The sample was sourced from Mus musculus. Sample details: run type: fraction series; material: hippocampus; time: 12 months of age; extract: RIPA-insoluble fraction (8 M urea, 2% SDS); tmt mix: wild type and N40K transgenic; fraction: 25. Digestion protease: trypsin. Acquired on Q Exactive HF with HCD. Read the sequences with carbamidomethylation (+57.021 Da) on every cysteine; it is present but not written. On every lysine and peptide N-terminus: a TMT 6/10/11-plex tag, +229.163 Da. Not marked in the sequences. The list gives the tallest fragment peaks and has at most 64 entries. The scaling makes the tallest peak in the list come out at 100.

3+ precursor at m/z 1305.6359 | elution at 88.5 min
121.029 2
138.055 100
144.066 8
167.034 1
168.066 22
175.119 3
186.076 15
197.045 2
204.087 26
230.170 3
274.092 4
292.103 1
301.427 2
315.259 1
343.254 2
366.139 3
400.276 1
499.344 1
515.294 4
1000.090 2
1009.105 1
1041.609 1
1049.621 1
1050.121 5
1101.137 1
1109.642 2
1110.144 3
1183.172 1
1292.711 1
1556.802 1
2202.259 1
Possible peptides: none found